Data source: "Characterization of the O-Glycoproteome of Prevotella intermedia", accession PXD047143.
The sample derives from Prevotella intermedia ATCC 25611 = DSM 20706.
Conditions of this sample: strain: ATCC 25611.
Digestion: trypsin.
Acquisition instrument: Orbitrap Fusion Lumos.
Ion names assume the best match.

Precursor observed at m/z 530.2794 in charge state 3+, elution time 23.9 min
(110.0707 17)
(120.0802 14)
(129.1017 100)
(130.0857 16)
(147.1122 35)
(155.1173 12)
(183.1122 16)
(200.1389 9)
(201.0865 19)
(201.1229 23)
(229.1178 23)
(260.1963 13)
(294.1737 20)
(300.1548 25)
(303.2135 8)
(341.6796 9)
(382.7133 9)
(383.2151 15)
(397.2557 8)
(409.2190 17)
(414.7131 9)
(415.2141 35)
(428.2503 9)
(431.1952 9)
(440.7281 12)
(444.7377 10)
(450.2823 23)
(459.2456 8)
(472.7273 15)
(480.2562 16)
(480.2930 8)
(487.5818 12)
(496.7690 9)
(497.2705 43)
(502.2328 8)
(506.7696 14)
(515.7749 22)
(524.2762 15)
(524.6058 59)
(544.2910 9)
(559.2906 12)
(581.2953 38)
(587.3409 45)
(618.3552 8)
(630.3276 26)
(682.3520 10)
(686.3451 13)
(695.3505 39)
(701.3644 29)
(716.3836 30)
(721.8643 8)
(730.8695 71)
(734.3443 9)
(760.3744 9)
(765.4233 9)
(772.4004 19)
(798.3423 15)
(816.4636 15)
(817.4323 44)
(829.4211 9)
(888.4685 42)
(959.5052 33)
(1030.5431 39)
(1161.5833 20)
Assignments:
- y1, 147.11
- y2, 303.21
- y3, 450.28
- y4, 587.34
- y4^2, 294.17
- y5, 716.38
- y6, 817.43
- y6^2, 409.22
- y7, 888.47
- y7^2, 444.74
- y8, 959.51
- y8^2, 480.26
- y9, 1030.54
- y9^2, 515.77
- y10, 1161.58
- y10^2, 581.30
- y12^2, 695.35
- y13^2, 730.87
- y13^3, 487.58
- b2, 200.14
- b4, 428.25
- b5, 559.29
- b6, 630.33
- b7, 701.36
- b8, 772.40
- b13^2, 721.86
- y1-H2O, 129.10
- y1-NH3, 130.09
- y9-H2O^2, 506.77
- y12-H2O^2, 686.35
- b2-NH3, 183.11
- prec-H2O^3, 524.28
- prec-NH3^3, 524.61
- AE internal, 201.09
- EV-CO internal, 201.12
- EV internal, 229.12
- AEV internal, 300.15
- AEVM internal, 431.20
- immonium H, 110.07
- immonium F, 120.08
Peptide: KAEVMAAATEHFRK, firm
Modified residues: none
Molecular formula: C69H113N21O20S
Calculated monoisotopic mass: 1587.8191 Da
Share of listed intensity explained: 77%
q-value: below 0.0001
Residues whose order the peaks leave open: E3-V4